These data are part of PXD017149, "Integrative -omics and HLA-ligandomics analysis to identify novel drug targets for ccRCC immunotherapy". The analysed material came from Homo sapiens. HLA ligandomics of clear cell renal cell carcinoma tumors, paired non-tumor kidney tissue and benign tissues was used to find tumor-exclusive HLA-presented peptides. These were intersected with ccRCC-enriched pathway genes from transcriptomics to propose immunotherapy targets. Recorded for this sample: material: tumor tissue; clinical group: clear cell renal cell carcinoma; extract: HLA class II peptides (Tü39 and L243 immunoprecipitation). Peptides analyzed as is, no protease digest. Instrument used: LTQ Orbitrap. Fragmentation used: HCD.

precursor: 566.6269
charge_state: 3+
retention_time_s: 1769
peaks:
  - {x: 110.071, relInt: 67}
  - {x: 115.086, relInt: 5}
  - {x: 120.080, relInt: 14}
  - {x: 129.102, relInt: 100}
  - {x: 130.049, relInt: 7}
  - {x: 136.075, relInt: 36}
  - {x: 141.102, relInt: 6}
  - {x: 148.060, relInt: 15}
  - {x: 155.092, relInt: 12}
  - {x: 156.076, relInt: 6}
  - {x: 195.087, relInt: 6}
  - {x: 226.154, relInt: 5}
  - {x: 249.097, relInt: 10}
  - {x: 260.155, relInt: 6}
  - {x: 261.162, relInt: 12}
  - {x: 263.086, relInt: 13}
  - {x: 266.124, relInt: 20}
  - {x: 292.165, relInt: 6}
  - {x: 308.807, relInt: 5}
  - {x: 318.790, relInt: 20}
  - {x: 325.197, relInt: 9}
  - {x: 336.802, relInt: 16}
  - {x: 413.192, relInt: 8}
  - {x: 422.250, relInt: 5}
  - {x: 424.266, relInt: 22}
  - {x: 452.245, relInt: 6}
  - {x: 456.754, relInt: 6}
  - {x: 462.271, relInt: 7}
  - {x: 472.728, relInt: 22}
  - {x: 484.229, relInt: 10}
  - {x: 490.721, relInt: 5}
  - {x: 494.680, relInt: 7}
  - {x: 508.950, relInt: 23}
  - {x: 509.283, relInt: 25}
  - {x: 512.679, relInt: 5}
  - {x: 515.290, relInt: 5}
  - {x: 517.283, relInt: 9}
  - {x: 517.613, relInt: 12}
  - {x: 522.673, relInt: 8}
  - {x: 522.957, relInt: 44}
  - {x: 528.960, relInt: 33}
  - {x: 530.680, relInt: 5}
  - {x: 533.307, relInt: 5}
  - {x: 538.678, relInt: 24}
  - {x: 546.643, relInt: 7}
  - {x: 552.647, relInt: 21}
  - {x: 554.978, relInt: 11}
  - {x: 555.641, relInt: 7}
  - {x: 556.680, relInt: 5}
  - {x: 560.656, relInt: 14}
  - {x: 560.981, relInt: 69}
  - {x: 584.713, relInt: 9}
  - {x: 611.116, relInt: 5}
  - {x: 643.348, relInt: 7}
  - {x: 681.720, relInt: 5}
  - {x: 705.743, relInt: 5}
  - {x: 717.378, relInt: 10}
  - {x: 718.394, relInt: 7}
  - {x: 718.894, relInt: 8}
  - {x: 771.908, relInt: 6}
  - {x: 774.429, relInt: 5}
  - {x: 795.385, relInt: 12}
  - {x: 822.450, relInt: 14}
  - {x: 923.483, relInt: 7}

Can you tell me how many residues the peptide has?
Peptide length = 14 residues.

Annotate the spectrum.
110.071 -> imm. H | 120.080 -> imm. F | 130.049 -> y1-H2O | 136.075 -> imm. Y | 148.060 -> y1 | 249.097 -> b2-NH3 | 263.086 -> y2 | 266.124 -> b2 | 413.192 -> b3 | 452.245 -> b7++ | 462.271 -> internal-SFKV | 484.229 -> b4 | 718.394 -> b12++ | 718.894 -> b12++ iso1 | 795.385 -> y7 | 923.483 -> y8

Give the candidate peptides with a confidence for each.
1. HQFAKYKSFKVADE, probability 0.99

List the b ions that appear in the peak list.
b2, b3, b4, b7 and b12.

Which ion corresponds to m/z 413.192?
m/z 413.192 corresponds to b3, i.e. the first 3 residues (HQF), charge 1+.

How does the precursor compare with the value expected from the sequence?
+0.9 ppm, based on a calculated m/z of 566.6264.